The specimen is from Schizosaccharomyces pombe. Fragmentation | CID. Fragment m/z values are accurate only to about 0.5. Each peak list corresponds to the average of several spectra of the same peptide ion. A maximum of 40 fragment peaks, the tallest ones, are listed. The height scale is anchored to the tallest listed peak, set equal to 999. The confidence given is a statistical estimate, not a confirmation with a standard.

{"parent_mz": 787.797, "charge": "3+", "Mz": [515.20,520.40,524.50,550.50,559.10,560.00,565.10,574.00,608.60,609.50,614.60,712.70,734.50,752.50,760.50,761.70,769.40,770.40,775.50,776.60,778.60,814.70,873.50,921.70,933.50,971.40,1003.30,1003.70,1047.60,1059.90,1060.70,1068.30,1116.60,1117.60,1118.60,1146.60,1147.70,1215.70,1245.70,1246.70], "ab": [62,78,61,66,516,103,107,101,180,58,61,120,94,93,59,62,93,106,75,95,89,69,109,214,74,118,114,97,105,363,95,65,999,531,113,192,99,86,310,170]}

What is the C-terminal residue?
That is lysine (K).

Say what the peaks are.
y10 1116.60, y10^2 559.10, y11 1215.70, y11^2 608.60, y16^2 814.70, y18^2 921.70, y19^2 971.40, y21^2 1068.30, y21^3 712.70, b5 520.40, b7 734.50, b9 933.50, b11 1047.60, b11^2 524.50, b12 1146.60, b12^2 574.00, b13 1245.70, b20^2 1003.30, b21^2 1059.90, y7-NH3 775.50, b11-H2O^2 515.20, b16-H2O^2 776.60, y10 iso1 1117.60, b12 iso1 1147.70, b13 iso1 1246.70

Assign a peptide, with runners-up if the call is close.
LLGHVTIAQGGVVPNINAHLLPK - high

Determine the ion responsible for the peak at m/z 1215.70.
That's y11 at m/z 1215.70, in other words the last 11 residues (VPNINAHLLPK), charge 1+.

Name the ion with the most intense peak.
That peak, m/z 1116.60, is y10: the last 10 residues (PNINAHLLPK), charge 1+.